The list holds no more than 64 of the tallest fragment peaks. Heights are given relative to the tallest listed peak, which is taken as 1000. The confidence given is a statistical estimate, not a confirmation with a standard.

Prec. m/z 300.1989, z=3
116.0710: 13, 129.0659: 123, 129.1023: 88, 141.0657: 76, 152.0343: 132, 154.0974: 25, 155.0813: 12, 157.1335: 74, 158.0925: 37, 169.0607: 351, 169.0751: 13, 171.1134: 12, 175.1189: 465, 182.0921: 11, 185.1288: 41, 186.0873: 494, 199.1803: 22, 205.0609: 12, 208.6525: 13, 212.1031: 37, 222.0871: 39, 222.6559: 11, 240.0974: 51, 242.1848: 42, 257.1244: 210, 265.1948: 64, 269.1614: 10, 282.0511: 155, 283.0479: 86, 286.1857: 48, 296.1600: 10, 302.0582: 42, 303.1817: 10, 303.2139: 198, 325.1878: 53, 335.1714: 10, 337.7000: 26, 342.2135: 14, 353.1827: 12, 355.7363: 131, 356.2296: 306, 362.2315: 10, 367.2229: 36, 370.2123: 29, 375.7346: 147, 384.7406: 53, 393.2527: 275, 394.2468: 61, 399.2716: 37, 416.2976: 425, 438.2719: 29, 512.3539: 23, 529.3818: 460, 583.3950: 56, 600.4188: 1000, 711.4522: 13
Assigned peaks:
m/z 175.12: y1 +R
m/z 303.21: y2 +K
m/z 416.30: y3 +L
m/z 208.65: y3^2
m/z 529.38: y4 +L
m/z 265.19: y4^2
m/z 600.42: y5 +A
m/z 393.25: y7^2 +GQ
m/z 171.11: b2 +IG
m/z 370.21: b4 +QA
m/z 158.09: y1-17
m/z 286.19: y2-17
m/z 399.27: y3-17
m/z 512.35: y4-17
m/z 583.40: y5-17
m/z 711.45: y6-17
m/z 356.23: y6-17^2
m/z 384.74: y7-17^2
m/z 353.18: b4-17
m/z 342.21: a4
m/z 157.13: internal AL-28
m/z 185.13: internal AL
m/z 186.09: internal GQ
m/z 242.18: internal LK
m/z 257.12: internal GQA
Hits:
1. IGQALLKR, 99%
PTMs: none
Calculated monoisotopic mass: 897.5760 Da
Precursor mass error: -1.2 ppm
Cleavages seen: 7 of 7
Source protein: Trafficking kinesin-binding protein 2 (TRAK2, O60296)
Organism: Homo sapiens
Neutral mass: 897.575 Da

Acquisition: Sample source (organism): Homo sapiens. Proteins were subjected to digestion with trypsin. Ions fragmented via HCD.